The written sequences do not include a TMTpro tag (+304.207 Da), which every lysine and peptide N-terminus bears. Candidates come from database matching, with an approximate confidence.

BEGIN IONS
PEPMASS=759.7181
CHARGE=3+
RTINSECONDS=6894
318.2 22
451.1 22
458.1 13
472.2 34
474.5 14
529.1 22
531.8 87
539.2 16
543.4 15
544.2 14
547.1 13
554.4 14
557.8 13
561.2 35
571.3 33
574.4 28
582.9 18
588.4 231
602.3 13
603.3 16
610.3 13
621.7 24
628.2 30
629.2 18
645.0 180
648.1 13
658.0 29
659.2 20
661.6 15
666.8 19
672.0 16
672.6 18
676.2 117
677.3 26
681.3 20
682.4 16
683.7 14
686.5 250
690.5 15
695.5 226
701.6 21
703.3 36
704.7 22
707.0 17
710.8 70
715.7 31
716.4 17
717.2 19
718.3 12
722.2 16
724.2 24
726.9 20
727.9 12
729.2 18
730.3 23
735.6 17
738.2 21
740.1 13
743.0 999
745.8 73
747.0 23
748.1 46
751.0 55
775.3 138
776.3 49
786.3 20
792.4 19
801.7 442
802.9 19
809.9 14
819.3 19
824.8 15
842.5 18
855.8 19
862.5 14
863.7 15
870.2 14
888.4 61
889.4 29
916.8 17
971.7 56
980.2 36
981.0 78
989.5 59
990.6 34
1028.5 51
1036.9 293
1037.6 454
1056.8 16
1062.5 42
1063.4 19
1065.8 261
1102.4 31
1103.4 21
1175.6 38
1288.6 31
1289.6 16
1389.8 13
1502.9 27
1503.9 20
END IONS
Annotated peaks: y3 +LGE = 318.2, y6 +DDQ = 676.2, y7 +V = 775.3, y8 +L = 888.4, y9 +T = 989.5, y10 +L = 1102.4, b6 = 1062.5, b6++ = 531.8, b7 +I = 1175.6, b7++ = 588.4, b8 +L = 1288.6, b8++ = 645.0, b9++ +T = 695.5, b10 +L = 1502.9, b11++ +V = 801.7, b15++ = 1036.9, b16++ +G = 1065.8, b9-H2O++ = 686.5, b10-H2O++ = 743.0, y6 isotope = 677.3, y7 isotope = 776.3, y8 isotope = 889.4, y9 isotope = 990.6, b6 isotope = 1063.4, y10 isotope = 1103.4, b8 isotope = 1289.6, b10 isotope = 1503.9
Peptide candidates:
  QQEEQDILTLVDDQLGE (almost certain)
PTMs: only the fixed ones | Matched intensity: 64% | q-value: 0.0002 | Taxon: Mus musculus | Measured neutral mass: 2276.132 Da | Order not shown by the fragments: Q1-D6, D12-Q14

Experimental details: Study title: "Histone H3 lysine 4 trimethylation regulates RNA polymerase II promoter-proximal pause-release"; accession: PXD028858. The sample was taken from Mus musculus. The sample: strain: E14 embryonic stem cells, DPY30-mAID; material: cells; extract: immunoprecipitate; mixed conditions: vehicle (DMSO) 0 h and auxin 8 h; anti-RNA polymerase II and IgG control pull-downs. Digested with trypsin. Mass spectrometer Orbitrap Fusion Lumos, fragmentation CID. Low-resolution MS/MS; allow 0.5 m/z on fragment masses.